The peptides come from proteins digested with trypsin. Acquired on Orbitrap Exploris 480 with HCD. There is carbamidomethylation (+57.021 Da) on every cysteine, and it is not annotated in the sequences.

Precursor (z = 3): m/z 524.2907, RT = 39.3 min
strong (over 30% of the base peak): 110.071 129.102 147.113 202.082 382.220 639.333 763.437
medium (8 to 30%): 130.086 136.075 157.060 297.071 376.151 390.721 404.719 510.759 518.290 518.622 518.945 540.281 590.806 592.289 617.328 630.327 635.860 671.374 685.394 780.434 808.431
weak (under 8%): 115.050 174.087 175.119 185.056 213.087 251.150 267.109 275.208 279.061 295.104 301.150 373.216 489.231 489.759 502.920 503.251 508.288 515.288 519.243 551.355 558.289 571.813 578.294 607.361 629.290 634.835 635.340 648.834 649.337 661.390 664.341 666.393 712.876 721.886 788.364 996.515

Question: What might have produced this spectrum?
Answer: SNVKELHPDYLKK - near certain, 99%

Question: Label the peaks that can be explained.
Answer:
ion	m/z
y1	147.11
y2	275.21
y4	551.36
y6	763.44
y6^2	382.22
y9^2	571.81
y10^2	635.86
y11^2	685.39
b2	202.08
b3	301.15
b5	558.29
b6	671.37
b7	808.43
b7^2	404.72
b9^2	510.76
b10^2	592.29
b11^2	648.83
b12^2	712.88
y1-H2O	129.10
y1-NH3	130.09
y6-H2O^2	373.22
b2-NH3	185.06
b5-H2O	540.28
a2	174.09
a7	780.43
parent-H2O^3	518.29
internal PD	213.09
internal LH	251.15
internal PDY	376.15
internal PDYL	489.23
internal KELH	508.29
internal PDYLK	617.33
imm. H	110.07
imm. Y	136.08
parent-H2O^3 iso1	518.62
b11^2 iso1	649.34

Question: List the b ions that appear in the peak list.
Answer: b2, b3, b5, b6, b7, b9, b10, b11 and b12.

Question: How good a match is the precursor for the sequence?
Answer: The theoretical m/z is 524.2911, which gives an error of -0.8 ppm.